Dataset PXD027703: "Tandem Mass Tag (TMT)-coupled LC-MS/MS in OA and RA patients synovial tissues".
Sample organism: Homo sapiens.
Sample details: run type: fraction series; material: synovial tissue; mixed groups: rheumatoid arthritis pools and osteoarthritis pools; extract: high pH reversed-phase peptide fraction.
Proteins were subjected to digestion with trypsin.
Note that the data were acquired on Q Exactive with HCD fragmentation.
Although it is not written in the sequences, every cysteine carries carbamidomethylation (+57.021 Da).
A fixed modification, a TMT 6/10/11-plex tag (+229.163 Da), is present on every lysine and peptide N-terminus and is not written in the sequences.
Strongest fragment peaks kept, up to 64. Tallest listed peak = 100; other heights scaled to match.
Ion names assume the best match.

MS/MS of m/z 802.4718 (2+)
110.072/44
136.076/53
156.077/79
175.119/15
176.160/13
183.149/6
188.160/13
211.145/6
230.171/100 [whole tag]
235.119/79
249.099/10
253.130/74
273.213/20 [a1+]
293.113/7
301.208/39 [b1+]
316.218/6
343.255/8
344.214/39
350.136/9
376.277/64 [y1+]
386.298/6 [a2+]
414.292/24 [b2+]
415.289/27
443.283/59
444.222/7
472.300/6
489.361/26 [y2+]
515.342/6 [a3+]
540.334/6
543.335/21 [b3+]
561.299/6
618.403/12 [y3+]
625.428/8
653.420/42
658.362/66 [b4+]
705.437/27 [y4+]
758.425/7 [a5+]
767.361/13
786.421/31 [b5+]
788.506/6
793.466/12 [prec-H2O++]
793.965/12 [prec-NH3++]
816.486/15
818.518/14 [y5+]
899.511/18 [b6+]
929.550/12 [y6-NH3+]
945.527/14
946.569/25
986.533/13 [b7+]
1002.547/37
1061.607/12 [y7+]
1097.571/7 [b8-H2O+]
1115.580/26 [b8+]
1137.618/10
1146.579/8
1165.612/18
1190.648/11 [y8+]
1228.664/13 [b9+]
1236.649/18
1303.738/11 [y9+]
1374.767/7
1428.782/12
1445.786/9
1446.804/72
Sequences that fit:
* ALEDQLSEIK - confident, 99%
Mods: only the fixed ones | Formula: C65[13C]8H124N14[15N]2O23 | Intensity explained: 41% | From protein: Myosin-1 (MYH1, P12882) | Taxon: Homo sapiens | Residues the ladder does not order: none